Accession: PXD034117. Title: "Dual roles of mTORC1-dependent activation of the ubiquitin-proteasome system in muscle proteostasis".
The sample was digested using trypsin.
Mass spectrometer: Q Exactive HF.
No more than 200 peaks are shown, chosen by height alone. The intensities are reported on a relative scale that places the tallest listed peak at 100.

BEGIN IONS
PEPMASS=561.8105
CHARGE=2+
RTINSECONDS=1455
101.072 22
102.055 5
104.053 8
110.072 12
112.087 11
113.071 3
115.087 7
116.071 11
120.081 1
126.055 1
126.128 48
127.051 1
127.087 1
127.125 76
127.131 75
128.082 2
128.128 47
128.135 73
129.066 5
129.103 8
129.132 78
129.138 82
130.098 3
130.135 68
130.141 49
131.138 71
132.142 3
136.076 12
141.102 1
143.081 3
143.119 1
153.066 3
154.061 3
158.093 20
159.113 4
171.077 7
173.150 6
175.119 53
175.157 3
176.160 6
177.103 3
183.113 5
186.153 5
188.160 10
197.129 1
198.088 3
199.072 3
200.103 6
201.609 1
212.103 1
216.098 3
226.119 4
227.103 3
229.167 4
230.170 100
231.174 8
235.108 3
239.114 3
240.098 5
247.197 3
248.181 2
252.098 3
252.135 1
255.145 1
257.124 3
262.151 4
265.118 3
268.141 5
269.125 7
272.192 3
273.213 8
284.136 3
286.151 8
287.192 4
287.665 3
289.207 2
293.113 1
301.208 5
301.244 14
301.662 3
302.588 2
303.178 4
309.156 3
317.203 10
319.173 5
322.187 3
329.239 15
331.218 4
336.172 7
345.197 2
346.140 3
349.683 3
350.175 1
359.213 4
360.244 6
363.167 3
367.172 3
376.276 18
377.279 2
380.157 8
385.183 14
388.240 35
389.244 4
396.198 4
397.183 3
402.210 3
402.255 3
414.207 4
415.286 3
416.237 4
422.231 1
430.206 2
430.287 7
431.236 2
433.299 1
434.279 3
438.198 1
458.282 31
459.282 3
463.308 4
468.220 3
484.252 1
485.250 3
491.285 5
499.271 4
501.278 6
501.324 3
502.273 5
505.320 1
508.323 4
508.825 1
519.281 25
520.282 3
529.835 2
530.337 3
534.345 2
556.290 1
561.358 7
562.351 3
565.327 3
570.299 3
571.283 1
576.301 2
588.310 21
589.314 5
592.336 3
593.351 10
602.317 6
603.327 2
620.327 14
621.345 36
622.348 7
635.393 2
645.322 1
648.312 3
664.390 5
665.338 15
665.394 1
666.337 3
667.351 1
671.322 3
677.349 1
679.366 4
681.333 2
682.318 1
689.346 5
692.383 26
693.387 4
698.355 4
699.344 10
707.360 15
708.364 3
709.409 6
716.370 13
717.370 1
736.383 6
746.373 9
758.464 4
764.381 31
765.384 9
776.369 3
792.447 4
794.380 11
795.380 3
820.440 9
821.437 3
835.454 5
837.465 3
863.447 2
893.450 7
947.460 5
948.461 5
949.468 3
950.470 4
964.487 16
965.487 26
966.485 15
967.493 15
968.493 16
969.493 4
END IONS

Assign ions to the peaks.
ion	m/z
y_1	175.119
y_2	303.178
y_3	431.236
y_4	502.273
y_5	665.338
y_6	794.380
b_1	329.239
b_2	458.282
b_3	621.345
b_4	692.383
b_5	820.440
y_1-NH3	158.093
y_2-NH3	286.151
y_3-NH3	414.207
y_4-NH3	485.250
y_5-NH3	648.312
y_6-H2O	776.369
a_1	301.244
a_2	430.287
a_3	593.351
a_4	664.390
a_5	792.447
internal YAQ	363.167
immonium Q	101.072
immonium E	102.055
immonium R-NH3	112.087
immonium Y	136.076
intact tag	230.170
reporter ion	126.128
reporter ion	127.125
reporter ion	127.131
reporter ion	128.128
reporter ion	128.135
reporter ion	129.132
reporter ion	129.138
reporter ion	130.135
reporter ion	130.141
reporter ion	131.138
reporter ion iso1	132.142
intact tag iso1	231.174
b_2 iso1	459.282
b_3 iso1	622.348
a_4 iso1	665.394
y_5 iso1	666.337
b_4 iso1	693.387
y_6 iso1	795.380
b_5 iso1	821.437

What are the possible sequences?
- (+229.16)-VEYAQQR, 0.99

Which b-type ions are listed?
b1, b2, b3, b4 and b5.

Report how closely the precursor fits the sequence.
m/z (calc) = 561.8089; error = +2.9 ppm.

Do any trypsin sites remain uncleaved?
No, none.

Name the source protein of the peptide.
Transmembrane protein 9B (Tmem9b, Q9JJR8), residues 173 to 179.